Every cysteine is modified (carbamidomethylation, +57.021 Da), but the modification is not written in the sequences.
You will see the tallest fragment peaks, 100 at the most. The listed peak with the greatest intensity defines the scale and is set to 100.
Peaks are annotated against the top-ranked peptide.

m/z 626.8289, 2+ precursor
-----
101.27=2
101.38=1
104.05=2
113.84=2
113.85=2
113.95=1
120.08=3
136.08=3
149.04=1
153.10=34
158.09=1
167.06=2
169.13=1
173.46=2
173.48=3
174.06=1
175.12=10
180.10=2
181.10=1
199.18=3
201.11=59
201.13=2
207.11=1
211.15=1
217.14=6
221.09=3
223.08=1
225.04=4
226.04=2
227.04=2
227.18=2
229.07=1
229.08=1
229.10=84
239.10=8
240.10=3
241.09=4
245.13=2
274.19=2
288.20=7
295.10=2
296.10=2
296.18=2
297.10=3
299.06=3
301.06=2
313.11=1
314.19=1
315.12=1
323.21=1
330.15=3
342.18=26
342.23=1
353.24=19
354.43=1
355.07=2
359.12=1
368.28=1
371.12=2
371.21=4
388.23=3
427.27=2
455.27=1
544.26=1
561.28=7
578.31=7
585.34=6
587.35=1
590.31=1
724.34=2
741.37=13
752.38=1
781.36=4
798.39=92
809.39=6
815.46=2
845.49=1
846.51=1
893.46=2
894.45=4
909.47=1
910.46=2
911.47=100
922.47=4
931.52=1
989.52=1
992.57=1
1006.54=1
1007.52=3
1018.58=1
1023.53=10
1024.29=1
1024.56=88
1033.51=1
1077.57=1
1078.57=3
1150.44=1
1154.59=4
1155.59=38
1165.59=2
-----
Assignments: imm M at 104.05, imm Y at 136.08, y1-NH3 at 158.09, y1 at 175.12, internal IL-CO at 199.18, a2 at 201.11, internal MI-CO at 217.14, internal IL at 227.18, b2 at 229.10, internal MI at 245.13, y2 at 274.19, a3 at 314.19, b3 at 342.18, y3-NH3 at 371.21, y3 at 388.23, a4 at 427.27, b4 at 455.27, y4-NH3 at 561.28, y4 at 578.31, y5-NH3 at 724.34, y5 at 741.37, y6-NH3 at 781.36, y6 at 798.39, y7-NH3 at 894.45, y7 at 911.47, y8-NH3 at 1007.52, y8 at 1024.56, y9 at 1155.59
Rank 1: PMILGYW[+3.9949]NVR (90%)
Modified residues: oxidation to kynurenine on W7
Formula: C58H89N15O14S
Calculated mass: 1251.6434 Da
Explained intensity: 73%
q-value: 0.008

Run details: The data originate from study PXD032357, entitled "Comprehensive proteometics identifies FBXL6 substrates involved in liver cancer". Biological source: Mus musculus. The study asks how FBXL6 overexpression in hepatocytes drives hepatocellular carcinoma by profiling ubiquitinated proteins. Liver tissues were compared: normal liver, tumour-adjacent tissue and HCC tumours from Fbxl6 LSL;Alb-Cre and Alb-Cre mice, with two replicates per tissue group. Recorded for this sample: material: liver tissue; health: hepatocellular carcinoma. Digestion protease: trypsin. Run on Orbitrap Fusion, fragmented with HCD.